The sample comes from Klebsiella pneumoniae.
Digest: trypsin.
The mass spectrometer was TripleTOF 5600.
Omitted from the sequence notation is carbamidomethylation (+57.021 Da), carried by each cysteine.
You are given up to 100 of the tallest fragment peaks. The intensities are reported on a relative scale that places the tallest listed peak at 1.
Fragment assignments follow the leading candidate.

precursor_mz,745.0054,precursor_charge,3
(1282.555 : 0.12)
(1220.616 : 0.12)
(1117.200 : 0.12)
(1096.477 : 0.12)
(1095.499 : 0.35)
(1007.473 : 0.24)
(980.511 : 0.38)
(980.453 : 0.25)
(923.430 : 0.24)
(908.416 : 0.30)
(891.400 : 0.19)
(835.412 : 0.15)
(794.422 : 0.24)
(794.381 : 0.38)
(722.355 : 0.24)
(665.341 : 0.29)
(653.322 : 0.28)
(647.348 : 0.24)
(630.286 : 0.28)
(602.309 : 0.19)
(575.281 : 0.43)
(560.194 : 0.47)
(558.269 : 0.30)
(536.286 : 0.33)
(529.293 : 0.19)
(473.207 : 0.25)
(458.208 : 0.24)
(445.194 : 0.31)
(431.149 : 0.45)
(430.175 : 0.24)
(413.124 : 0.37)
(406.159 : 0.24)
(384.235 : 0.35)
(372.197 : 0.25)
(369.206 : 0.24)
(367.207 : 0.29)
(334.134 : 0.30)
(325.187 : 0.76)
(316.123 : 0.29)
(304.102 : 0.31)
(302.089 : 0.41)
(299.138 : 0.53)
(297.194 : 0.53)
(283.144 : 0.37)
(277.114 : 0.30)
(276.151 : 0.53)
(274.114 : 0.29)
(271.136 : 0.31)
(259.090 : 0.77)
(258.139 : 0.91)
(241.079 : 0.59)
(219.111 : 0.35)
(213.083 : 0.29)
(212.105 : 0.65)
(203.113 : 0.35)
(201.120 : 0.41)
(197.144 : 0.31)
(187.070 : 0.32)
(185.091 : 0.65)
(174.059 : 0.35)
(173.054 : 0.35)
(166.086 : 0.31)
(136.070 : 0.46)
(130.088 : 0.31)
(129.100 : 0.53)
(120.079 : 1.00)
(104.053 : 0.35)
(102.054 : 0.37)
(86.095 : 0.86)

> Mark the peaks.
276.151: y2 +EK; 665.341: y5 +EFI; 794.381: y6 +E; 923.430: y7 +E; 980.453: y8 +G; 1095.499: y9 +D; 185.091: b2 +SP; 299.138: b3 +N; 575.281: b5 +IY; 722.355: b6 +F; 908.416: b8 +AD; 1007.473: b9 +V; 129.100: y1-H2O; 130.088: y1-NH3; 258.139: y2-H2O; 647.348: y5-H2O; 891.400: b8-NH3; 271.136: a3; 325.187: internal-PNI; 406.159: internal-EEF; 86.095: imm. L/I; 102.054: imm. E; 104.053: imm. M; 120.079: imm. F

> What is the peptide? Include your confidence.
SPNIYFADVMDGEEEFIEK
P(correct): 99%
Also possible: none in contention

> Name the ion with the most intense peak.
The ion observed at m/z 120.079 is imm. F. It represents the immonium ion of phenylalanine.

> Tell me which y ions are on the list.
y2, y5, y6, y7, y8 and y9.

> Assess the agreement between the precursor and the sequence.
The calculated m/z is 745.0050, so the error is +0.5 ppm.